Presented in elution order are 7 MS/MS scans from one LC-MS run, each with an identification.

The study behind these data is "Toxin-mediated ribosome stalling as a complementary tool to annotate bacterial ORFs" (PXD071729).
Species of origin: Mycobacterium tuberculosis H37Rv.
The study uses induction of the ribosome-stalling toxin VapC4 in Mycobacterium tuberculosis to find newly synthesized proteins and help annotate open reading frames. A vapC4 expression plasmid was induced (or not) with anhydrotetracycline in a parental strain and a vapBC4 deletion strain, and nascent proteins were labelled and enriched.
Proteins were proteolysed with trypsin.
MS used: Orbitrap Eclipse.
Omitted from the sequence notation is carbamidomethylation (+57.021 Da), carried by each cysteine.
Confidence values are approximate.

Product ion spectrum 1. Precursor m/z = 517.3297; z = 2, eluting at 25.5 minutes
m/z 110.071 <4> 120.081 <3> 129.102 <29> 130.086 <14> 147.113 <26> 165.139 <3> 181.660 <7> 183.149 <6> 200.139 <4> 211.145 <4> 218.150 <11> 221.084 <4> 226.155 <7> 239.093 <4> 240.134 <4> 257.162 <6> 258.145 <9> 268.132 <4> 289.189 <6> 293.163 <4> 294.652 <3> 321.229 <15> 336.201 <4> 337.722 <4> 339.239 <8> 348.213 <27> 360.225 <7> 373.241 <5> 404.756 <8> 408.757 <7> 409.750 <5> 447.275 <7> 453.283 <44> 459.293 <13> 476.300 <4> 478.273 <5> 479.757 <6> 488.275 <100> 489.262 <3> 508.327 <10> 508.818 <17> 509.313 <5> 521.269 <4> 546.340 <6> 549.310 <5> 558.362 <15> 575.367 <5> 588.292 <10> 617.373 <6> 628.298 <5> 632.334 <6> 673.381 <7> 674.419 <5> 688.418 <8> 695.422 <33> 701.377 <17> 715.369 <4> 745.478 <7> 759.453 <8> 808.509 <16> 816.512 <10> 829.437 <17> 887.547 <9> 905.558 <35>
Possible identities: {"KPIHVVAAAK": 0.99}
Share of listed intensity explained: 61% | Protein's organism: Mycobacterium tuberculosis
Annotation: H immonium (110.071); y1-H2O (129.102); y1-NH3 (130.086); y1 (147.113); int PI-CO (183.149); y2-H2O (200.139); int PI (211.145); y2 (218.150); b2 (226.155); y3 (289.189); b3-H2O (321.229); int HVV (336.201); b6++ (337.722); b3 (339.239); y7++ (348.213); y4 (360.225); b7++ (373.241); y8++ (404.756); b8++ (408.757); int PIHV (447.275); y9++ (453.283); y5 (459.293); b4 (476.300); parent-H2O++ (508.327); parent-NH3++ (508.818); int PIHVV (546.340); y6 (558.362); b5 (575.367); y7 (695.422); b7 (745.478); y8 (808.509); b8 (816.512); b9 (887.547); y9 (905.558)

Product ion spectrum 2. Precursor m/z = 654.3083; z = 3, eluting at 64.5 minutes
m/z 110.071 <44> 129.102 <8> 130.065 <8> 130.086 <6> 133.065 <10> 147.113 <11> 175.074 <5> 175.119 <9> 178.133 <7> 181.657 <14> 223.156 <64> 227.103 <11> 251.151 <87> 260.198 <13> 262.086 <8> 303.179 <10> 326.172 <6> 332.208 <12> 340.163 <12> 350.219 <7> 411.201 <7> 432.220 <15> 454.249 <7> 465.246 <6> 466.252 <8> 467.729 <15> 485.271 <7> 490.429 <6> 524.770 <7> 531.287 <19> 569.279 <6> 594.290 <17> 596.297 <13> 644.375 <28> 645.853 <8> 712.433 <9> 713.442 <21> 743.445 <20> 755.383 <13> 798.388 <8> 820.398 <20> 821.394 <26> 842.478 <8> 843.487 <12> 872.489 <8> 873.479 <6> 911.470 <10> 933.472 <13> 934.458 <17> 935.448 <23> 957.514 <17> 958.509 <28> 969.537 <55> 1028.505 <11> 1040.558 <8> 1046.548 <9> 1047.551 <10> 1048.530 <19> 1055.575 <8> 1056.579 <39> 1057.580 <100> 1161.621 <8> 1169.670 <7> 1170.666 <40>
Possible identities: {"SSESDAANTEPEVLVEQR": 0.99}
Share of listed intensity explained: 18% | Protein's organism: Mycobacterium tuberculosis
Annotation: b2 (175.074); y1 (175.119); y2 (303.179); y3 (432.220); y8++ (485.271); y4 (531.287); y5 (644.375); y6 (743.445); y15-H2O++ (820.398); y7 (872.489); y8 (969.537)
Apparently also in the isolation window: HLVDEPQNLIK, charge 2, m/z 653.36; its peaks: y1 (147.113); b2 (251.151); y2 (260.198); b3 (350.219); b4 (465.246); b5 (594.290); y6 (712.433); y9 (1055.575)

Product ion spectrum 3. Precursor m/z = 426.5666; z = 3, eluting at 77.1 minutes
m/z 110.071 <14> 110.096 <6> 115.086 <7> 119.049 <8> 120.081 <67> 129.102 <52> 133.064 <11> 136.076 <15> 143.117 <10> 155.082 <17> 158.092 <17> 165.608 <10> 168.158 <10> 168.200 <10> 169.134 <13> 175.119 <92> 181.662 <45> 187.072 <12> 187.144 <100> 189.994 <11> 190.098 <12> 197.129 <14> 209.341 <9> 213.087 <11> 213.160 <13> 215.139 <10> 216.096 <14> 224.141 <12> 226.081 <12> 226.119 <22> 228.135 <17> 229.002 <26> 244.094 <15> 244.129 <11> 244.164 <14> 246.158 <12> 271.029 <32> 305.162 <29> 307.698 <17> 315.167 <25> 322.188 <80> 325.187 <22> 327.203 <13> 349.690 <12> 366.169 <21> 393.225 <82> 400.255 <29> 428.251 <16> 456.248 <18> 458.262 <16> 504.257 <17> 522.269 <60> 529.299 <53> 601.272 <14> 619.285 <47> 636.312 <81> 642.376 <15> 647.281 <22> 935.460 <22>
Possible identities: {"TLKDAINEAFR": 0.99}
Share of listed intensity explained: 61% | Protein's organism: Mycobacterium tuberculosis
Annotation: F immonium (120.081); y1-NH3 (158.092); y1 (175.119); int DA (187.072); a2 (187.144); b2-H2O (197.129); b2 (215.139); int NE-CO (216.096); int NE-H2O (226.081); int IN (228.135); int NE (244.094); int KD (244.129); y2-NH3 (305.162); int KDA (315.167); y2 (322.188); y3 (393.225); int LKDA (428.251); b4 (458.262); y4-H2O (504.257); y4 (522.269); b5 (529.299); y5-NH3 (619.285); y5 (636.312); y8 (935.460)

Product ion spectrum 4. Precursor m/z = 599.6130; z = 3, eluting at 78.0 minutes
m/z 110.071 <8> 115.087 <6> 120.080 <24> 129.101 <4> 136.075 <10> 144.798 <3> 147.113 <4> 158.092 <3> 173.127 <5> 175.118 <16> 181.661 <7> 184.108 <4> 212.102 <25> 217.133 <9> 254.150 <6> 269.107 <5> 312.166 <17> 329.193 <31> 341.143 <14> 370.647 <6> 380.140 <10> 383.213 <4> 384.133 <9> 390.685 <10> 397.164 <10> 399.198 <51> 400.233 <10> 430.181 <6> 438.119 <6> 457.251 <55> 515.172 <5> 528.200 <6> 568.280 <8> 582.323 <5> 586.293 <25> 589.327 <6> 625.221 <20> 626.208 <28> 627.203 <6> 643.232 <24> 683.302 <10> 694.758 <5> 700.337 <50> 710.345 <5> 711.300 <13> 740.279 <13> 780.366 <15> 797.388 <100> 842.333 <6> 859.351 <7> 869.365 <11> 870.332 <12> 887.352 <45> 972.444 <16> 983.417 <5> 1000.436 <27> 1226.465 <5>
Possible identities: {"QMHMDPFLPNEGAPGR": 0.99}
Share of listed intensity explained: 83% | Protein's organism: Mycobacterium tuberculosis
Annotation: H immonium (110.071); F immonium (120.080); y1-NH3 (158.092); y1 (175.118); int PN-CO (184.108); int PN (212.102); int MH (269.107); y3-NH3 (312.166); y3 (329.193); int PNE (341.143); b6++ (370.647); b3-NH3 (380.140); int HMD (384.133); y8-NH3++ (390.685); b3 (397.164); y8++ (399.198); y4 (400.233); y5 (457.251); int MHMD (515.172); b4 (528.200); y6-H2O (568.280); y6 (586.293); b5-H2O (625.221); b5-NH3 (626.208); b5 (643.232); y7 (700.337); b6 (740.279); y8-NH3 (780.366); y8 (797.388); b7-NH3 (870.332); b7 (887.352); a8 (972.444); b8-NH3 (983.417); b8 (1000.436)

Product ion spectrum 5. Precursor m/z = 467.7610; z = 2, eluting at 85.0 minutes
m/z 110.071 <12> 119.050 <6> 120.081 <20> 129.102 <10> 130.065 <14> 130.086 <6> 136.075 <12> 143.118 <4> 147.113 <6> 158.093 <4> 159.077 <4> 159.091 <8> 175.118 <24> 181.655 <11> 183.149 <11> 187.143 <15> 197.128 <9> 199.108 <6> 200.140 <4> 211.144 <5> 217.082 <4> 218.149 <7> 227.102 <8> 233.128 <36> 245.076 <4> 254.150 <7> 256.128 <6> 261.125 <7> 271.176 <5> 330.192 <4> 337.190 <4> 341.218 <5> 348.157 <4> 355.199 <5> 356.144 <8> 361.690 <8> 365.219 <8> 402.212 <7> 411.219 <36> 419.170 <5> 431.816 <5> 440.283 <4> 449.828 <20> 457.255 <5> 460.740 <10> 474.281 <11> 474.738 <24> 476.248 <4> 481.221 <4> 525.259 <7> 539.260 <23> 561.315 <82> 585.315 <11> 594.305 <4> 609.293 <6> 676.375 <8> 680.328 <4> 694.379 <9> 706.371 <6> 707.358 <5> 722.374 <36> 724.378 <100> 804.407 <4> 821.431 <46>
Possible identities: {"LPYSWLR": 0.99}
Share of listed intensity explained: 52% | Protein's organism: Mycobacterium tuberculosis
Annotation: Y immonium (136.075); y1-NH3 (158.093); W immonium (159.091); y1 (175.118); a2 (183.149); b2 (211.144); int PY-CO (233.128); int PY (261.125); y2-NH3 (271.176); int PYS (348.157); y6-H2O++ (402.212); y6++ (411.219); y3-NH3 (457.255); y3 (474.281); y4 (561.315); y5-H2O (706.371); y5-NH3 (707.358); y5 (724.378); y6-NH3 (804.407); y6 (821.431)
Apparently also in the isolation window: RWLEHPEELADEFAK, charge 4, m/z 468.23; its peaks: y1 (147.113); y2 (218.149); y3 (365.219); b4 (585.315); y6 (680.328); b5 (722.374)

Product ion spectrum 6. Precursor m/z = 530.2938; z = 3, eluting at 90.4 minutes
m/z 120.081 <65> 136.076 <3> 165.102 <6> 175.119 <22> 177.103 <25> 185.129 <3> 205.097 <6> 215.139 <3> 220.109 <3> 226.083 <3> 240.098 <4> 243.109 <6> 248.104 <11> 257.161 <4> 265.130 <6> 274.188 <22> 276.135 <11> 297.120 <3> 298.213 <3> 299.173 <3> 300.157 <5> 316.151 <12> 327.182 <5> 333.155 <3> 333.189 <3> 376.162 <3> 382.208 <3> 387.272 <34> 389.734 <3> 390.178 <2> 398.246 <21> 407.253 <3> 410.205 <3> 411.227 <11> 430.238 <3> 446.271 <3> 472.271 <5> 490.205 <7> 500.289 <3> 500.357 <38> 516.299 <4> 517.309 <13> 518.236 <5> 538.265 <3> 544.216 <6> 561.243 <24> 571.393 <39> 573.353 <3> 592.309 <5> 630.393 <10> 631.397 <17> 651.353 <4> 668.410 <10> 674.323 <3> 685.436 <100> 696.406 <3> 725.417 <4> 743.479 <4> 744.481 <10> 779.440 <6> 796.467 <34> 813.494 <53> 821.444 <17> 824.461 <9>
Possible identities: {"QQLADLVPAHMIPR": 0.90}
Share of listed intensity explained: 11% | Protein's organism: Mycobacterium tuberculosis
Annotation: y1 (175.119); b2-NH3 (240.098); y5++ (327.182); y7++ (411.227); y4 (516.299); y9++ (517.309); b5-H2O (538.265); b6-H2O (651.353); y7 (821.444)
Apparently also in the isolation window: SDLLIALGTR, charge 2, m/z 529.81; its peaks: b3 (316.151); y3 (333.189); y4 (446.271); y6 (630.393); y7 (743.479)

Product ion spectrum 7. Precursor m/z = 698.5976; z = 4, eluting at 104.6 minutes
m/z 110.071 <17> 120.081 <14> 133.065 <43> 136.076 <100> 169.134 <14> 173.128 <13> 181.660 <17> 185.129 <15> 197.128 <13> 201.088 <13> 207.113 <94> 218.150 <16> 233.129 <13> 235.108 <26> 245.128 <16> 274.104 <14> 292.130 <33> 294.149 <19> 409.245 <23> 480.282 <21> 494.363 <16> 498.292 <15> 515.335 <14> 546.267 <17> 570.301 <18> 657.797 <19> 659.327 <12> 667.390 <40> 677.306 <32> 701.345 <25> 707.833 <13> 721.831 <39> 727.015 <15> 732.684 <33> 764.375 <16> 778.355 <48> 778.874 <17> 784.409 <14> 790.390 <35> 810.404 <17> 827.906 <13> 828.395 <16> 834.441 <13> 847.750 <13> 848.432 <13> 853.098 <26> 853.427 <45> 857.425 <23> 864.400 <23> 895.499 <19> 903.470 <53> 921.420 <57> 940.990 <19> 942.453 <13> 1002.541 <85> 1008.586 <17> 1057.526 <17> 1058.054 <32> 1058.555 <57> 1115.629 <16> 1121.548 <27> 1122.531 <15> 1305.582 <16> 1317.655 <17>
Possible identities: {"AYGAGPCPGHLTDIEHIVLLMQENR": 0.90}
Share of listed intensity explained: 42%
Annotation: H immonium (110.071); Y immonium (136.076); a2 (207.113); b2 (235.108); b3 (292.130); y4 (546.267); y5 (677.306); y6 (790.390); y21+++ (810.404); y23+++ (853.098); y23+++ 13C (853.427); y7 (903.470); y8 (1002.541); b20++ (1058.054); b20++ 13C (1058.555); y9 (1115.629)